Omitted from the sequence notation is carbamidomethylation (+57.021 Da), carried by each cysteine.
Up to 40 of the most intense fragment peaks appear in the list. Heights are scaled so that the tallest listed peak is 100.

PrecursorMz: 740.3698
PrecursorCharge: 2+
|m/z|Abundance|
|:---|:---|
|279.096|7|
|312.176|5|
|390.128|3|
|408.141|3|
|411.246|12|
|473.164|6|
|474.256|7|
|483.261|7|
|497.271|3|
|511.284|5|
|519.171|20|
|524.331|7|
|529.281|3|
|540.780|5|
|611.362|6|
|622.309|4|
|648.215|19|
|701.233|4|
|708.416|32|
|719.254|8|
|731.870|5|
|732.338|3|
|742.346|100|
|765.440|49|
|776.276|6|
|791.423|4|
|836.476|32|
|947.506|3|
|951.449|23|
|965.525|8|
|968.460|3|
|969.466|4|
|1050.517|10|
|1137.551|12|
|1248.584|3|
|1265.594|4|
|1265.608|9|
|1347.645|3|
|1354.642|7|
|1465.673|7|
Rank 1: LTQSVCLDDTTVK, probability 0.90
PTMs: only the fixed ones
Molecular formula: C61H106N16O24S
Theoretical neutral mass: 1478.7287 Da
Mass error: -2.4 ppm
Cleavages seen: 5 of 12
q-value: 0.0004
Protein match: Ras-related protein Rab-5B (RAB5B, P61020)
Position in protein: 58-70
Precursor neutral mass: 1478.725 Da
Peptide ends: one end was not made by the enzyme
Stretches of unproven order: L1-T2, L7-K13
Peaks accounted for: y8 (951.449) | y10 (1137.551) | y9 (1050.517) | y11 (1265.608) | b5-H2O (511.284) | y7 (791.423) | y11-NH3 (1248.584)

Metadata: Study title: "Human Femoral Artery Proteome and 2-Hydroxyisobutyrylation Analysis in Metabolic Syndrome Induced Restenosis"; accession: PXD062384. The sample was taken from Homo sapiens. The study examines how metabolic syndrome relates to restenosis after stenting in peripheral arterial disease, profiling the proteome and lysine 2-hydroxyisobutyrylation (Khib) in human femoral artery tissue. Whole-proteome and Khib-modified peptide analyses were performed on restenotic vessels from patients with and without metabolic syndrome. Digest: trypsin. Data acquired on timsTOF Pro. Where isotope peaks gave a fragment's charge, it was converted to its singly charged m/z.